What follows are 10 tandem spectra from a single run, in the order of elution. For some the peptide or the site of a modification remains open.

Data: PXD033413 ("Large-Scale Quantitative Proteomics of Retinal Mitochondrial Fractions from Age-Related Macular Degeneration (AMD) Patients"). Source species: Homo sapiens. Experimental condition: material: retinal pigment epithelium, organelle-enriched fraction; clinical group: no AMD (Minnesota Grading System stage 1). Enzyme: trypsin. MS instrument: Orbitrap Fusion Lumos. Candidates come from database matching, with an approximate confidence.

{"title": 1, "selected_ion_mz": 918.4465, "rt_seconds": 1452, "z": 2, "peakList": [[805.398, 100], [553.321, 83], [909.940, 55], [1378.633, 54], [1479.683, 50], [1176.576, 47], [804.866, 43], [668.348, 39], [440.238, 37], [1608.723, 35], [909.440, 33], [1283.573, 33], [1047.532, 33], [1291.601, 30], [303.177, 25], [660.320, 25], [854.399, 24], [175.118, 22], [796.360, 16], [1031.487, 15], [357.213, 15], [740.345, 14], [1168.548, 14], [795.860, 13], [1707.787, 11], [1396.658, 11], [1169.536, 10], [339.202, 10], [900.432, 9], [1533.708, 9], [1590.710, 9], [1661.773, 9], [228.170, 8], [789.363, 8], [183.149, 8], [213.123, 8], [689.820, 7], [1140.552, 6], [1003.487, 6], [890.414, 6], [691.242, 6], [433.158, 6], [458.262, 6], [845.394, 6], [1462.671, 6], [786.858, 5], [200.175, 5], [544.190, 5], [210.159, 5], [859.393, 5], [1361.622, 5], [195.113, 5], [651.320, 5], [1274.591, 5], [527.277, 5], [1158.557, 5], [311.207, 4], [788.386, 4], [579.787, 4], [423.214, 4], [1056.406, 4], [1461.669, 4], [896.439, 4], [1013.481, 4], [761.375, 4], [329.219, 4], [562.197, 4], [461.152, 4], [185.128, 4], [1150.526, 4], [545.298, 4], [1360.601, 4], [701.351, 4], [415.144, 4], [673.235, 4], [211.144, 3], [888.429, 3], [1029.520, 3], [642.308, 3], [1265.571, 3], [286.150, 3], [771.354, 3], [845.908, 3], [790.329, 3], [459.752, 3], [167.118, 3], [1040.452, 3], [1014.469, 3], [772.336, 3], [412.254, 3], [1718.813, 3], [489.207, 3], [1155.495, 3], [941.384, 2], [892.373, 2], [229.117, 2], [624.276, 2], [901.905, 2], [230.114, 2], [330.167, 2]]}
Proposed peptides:
1. KVETSDEEIHDLHQR	0.99
PTMs: none; Elemental formula: C76H122N24O29; Precursor mass error: -1.4 ppm
Peak annotations: y_1 (175.118); a_2 (200.175); b_2-18 (210.159); b_2-17 (211.144); b_2 (228.170); internal-VE (229.117); y_2-17 (286.150); y_2 (303.177); a_3 (329.219); internal-VET (330.167); b_3-18 (339.202); b_3 (357.213); y_3-17 (423.214); internal-ETSD (433.158); y_3 (440.238); b_4 (458.262); y_7^2+ (459.752); internal-SDEE (461.152); b_5-18 (527.277); y_4 (553.321); y_9-18^2+ (579.787); b_6-18 (642.308); y_5-17 (651.320); b_6 (660.320); y_5 (668.348); y_11^2+ (689.820); y_12^2+ (740.345); b_7-18 (771.354); b_7-17 (772.336); y_6-17 (788.386); b_7 (789.363); y_13-18^2+ (795.860); y_13-17^2+ (796.360); y_13^2+ (804.866); y_6 (805.398); y_14-18^2+ (845.394); y_14^2+ (854.399); p-18^2+ (909.440); p-17^2+ (909.940); a_9 (1003.487); b_9-18 (1013.481); b_9-17 (1014.469); y_8-18 (1029.520); b_9 (1031.487); y_8 (1047.532); a_10 (1140.552); b_10-18 (1150.526); y_9-18 (1158.557); b_10 (1168.548); y_9 (1176.576); b_11-18 (1265.571); b_11 (1283.573); y_10 (1291.601); y_11 (1378.633); b_12 (1396.658); y_12-18 (1461.669); y_12-18 isotope (1462.671); y_12 (1479.683); b_13 (1533.708); y_13-18 (1590.710); y_13 (1608.723); b_14 (1661.773); y_14 (1707.787)

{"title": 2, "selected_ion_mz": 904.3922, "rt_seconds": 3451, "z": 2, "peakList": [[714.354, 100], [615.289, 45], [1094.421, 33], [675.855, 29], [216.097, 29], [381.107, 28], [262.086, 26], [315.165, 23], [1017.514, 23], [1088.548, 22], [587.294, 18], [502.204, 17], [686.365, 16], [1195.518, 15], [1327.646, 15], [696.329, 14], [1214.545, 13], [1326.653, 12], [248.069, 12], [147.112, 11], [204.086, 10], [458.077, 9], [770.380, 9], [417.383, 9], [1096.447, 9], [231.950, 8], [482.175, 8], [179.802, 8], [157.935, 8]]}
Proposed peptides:
1. YNSHLVPEDGTLTC(cam)SD	0.90
PTMs: carbamidomethylation on C14; Elemental formula: C75H114N20O30S; Precursor mass error: -1.8 ppm
Peak annotations: internal-C(cam)S (248.069); internal-TC(cam) (262.086); y_3 (381.107); b_4 (502.204); a_5 (587.294); b_5 (615.289); a_6 (686.365); b_6 (714.354); y_10 (1094.421)

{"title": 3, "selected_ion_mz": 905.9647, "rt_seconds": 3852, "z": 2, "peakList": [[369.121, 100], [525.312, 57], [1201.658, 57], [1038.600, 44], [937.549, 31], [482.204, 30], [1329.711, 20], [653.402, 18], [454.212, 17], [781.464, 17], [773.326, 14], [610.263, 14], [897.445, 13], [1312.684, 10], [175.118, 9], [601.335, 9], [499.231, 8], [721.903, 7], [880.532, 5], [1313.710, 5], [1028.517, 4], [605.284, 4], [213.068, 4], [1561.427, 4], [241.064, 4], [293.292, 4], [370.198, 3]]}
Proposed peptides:
1. C(pyrocam)PQLQYTGVQKPGPVR	0.75
Peak annotations: y_1 (175.118); a_2 (213.068); b_2 (241.064); b_3 (369.121); a_4 (454.212); b_4 (482.204); y_5 (525.312); y_11^2+ (601.335); b_5 (610.263); y_6 (653.402); y_13^2+ (721.903); b_6 (773.326); y_7 (781.464); y_8 (880.532); p-17^2+ (897.445); y_9 (937.549); y_10 (1038.600); y_11 (1201.658); y_12-17 (1312.684); y_12 (1329.711)

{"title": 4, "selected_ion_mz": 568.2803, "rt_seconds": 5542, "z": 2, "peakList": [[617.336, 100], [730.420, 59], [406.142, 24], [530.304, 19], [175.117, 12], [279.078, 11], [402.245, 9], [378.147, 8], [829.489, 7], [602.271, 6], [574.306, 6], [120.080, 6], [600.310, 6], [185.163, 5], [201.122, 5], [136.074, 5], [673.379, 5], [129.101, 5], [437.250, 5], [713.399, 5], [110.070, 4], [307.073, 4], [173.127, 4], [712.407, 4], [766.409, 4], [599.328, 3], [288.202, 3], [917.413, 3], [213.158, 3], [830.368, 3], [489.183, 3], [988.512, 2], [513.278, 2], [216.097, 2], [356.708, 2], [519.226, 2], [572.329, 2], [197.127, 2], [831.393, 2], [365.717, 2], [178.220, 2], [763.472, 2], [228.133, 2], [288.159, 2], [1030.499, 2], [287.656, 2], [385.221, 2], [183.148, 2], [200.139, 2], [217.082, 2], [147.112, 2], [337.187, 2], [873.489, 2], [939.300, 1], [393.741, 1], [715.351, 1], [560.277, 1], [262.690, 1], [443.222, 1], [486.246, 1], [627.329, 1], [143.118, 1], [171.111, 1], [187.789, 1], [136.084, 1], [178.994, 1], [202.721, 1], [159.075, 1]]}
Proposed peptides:
1. C(pyrocam)YVLSQNLR	0.75
Peak annotations: immonium Y (136.074); internal-LS-28 (173.127); y_1 (175.117); internal-VL-28 (185.163); internal-NL-28 (200.139); internal-LS (201.122); internal-VL (213.158); internal-SQ (216.097); internal-NL (228.133); a_2 (279.078); y_2 (288.202); b_2 (307.073); y_6-18^2+ (356.708); y_6^2+ (365.717); a_3 (378.147); y_3-17 (385.221); y_3 (402.245); b_3 (406.142); internal-LSQN (443.222); y_4-17 (513.278); b_4 (519.226); y_4 (530.304); y_5-18 (599.328); y_5-17 (600.310); y_5 (617.336); y_6-18 (712.407); y_6-17 (713.399); y_6 (730.420); y_7 (829.489)

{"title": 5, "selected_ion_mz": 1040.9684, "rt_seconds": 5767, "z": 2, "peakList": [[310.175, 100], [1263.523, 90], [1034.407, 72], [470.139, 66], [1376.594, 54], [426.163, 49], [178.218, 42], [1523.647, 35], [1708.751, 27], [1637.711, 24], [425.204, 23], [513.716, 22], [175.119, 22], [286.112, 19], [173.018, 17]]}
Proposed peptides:
1. GALMANFLTQGQVC(cam)C(cam)N(-nh3)GTR	0.25
2. GALMANFLTQGQ(-nh3)VC(cam)C(cam)NGTR	0.15
Peak annotations for the leading candidate: y_1 (175.119); y_9 (1034.407); y_11 (1263.523); y_12 (1376.594); y_13 (1523.647); y_14 (1637.711); y_15 (1708.751)

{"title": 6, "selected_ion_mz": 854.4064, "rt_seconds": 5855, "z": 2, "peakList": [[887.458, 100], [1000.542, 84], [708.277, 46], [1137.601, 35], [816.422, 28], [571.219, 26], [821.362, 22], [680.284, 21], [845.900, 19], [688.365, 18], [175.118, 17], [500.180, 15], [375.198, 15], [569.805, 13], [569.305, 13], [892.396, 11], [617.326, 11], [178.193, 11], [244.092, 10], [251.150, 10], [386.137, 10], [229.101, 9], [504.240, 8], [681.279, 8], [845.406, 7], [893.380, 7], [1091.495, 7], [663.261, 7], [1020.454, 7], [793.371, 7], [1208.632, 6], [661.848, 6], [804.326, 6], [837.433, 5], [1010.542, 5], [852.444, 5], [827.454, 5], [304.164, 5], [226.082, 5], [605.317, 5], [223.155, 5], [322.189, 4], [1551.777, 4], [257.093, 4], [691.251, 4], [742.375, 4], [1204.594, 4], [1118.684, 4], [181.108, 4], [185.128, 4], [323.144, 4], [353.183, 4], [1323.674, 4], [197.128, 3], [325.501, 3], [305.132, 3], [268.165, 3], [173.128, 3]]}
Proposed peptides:
1. C(pyrocam)LENAHLAQALEAER	0.75
Peak annotations: y_1 (175.118); internal-LA (185.128); internal-HL-28 (223.155); internal-EN-18 (226.082); a_2 (229.101); internal-EN (244.092); internal-HL (251.150); b_2 (257.093); y_2 (304.164); internal-AHL (322.189); internal-NAH (323.144); y_3 (375.198); b_3 (386.137); b_4 (500.180); y_4 (504.240); y_10^2+ (569.305); y_10^2+ isotope (569.805); b_5 (571.219); y_5 (617.326); y_12^2+ (661.848); a_6 (680.284); y_6 (688.365); b_6-17 (691.251); b_6 (708.277); a_7 (793.371); b_7-17 (804.326); y_7 (816.422); b_7 (821.362); p-18^2+ (845.406); p-17^2+ (845.900); y_8 (887.458); b_8 (892.396); y_9 (1000.542); b_9 (1020.454); b_10 (1091.495); y_10 (1137.601); y_11 (1208.632)

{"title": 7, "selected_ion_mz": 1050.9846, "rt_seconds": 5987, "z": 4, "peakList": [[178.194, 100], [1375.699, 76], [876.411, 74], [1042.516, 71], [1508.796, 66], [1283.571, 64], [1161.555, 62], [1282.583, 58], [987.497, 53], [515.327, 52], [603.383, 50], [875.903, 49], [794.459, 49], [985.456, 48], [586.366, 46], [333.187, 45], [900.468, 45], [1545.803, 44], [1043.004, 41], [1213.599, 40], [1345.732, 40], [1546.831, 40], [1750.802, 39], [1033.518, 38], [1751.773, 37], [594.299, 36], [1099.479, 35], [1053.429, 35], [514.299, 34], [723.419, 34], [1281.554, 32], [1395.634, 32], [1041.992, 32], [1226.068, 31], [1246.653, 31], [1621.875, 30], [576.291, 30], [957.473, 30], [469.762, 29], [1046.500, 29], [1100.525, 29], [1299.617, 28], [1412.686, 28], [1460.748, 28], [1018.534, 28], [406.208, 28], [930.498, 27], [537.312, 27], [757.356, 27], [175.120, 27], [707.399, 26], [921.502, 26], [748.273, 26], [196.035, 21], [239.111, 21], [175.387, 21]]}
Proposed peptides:
1. RASFMGSTFNISLNKEEMEFQPNQEDEEDAHAGIIGR with an M+3 precursor	0.85
PTMs: none; Elemental formula: C178H273N51O63S2
Peak annotations: y_1 (175.120); y_5 (515.327); y_6 (586.366); y_7 (723.419); y_8 (794.459); y_16^2+ (875.903); y_16^2+ isotope (876.411); b_9 (985.456); b_10 (1099.479); y_12 (1282.583); b_12 (1299.617); b_13 (1412.686); y_16 (1750.802)

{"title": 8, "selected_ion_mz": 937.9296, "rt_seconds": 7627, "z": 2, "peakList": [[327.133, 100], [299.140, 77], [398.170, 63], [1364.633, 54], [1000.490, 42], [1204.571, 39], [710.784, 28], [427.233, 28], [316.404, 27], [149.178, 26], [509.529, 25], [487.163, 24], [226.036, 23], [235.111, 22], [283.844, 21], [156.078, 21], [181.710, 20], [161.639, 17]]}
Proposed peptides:
1. YYALC(cam)GFGGVLSC(cam)GLTH	0.90
PTMs: carbamidomethylation on C5 and carbamidomethylation on C13; Elemental formula: C84H123N21O24S2; Precursor mass error: -2.4 ppm
Peak annotations: y_1 (156.078); a_2 (299.140); b_2 (327.133); b_3 (398.170); y_4 (427.233); y_10 (1000.490); y_12 (1204.571); y_13 (1364.633)

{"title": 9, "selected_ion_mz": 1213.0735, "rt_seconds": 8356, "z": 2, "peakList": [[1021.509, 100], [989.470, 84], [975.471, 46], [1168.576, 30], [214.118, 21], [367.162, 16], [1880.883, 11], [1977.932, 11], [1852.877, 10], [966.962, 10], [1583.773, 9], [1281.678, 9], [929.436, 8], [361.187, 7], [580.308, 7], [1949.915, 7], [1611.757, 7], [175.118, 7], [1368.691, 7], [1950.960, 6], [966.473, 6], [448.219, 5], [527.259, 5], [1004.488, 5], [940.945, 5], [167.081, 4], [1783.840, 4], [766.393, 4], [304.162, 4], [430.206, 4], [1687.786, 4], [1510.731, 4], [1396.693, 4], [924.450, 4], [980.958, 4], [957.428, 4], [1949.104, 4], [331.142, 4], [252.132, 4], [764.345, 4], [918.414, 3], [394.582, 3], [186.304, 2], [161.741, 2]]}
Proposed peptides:
1. VNFSPPGDTNS(fo)LFPGTWYLER	0.80
Peak annotations: y_1 (175.118); b_2 (214.118); internal-PPG (252.132); y_2 (304.162); b_3 (361.187); internal-PPGD (367.162); b_4-18 (430.206); b_4 (448.219); b_5-18 (527.259); y_4 (580.308); y_5 (766.393); y_7 (924.450); y_16^2+ (940.945); y_17-17^2+ (980.958); y_17^2+ (989.470); y_8-17 (1004.488); y_8 (1021.509); y_9 (1168.576); y_11 (1396.693); y_12 (1510.731); y_15 (1783.840); y_16 (1880.883); y_17 (1977.932)

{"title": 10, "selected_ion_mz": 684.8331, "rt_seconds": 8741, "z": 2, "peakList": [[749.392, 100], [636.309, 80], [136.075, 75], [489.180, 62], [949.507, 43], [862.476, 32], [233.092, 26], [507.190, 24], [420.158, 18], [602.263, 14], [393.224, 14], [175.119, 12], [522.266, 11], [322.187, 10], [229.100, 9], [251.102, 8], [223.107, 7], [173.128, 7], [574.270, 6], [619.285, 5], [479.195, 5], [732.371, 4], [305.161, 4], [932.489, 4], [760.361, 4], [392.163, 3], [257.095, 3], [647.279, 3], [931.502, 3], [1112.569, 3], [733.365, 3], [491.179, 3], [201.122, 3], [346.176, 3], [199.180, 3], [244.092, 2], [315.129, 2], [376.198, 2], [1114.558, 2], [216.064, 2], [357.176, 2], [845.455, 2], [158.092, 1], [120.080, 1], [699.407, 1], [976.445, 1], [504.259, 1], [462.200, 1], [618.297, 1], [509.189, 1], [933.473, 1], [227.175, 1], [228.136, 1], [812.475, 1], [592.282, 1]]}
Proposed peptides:
1. C(pyrocam)LYSLINEAFR	0.75
Peak annotations: immonium F (120.080); immonium Y (136.075); y_1-17 (158.092); internal-SL-28 (173.128); y_1 (175.119); internal-LI-28 (199.180); internal-SL (201.122); internal-YS-28 (223.107); internal-LI (227.175); internal-IN (228.136); a_2 (229.100); internal-YS-18 (233.092); internal-NE (244.092); internal-YS (251.102); b_2 (257.095); y_2-17 (305.161); internal-NEA (315.129); y_2 (322.187); internal-INE (357.176); y_3-17 (376.198); a_3 (392.163); y_3 (393.224); b_3 (420.158); internal-NEAF (462.200); a_4 (479.195); b_4-18 (489.180); y_4-18 (504.259); b_4 (507.190); y_4 (522.266); b_5-18 (602.263); y_5-18 (618.297); y_5-17 (619.285); y_5 (636.309); y_6-17 (732.371); b_6 (733.365); y_6 (749.392); y_7-17 (845.455); y_7 (862.476); y_8-18 (931.502); y_8-17 (932.489); y_8 (949.507); b_8 (976.445); y_9 (1112.569)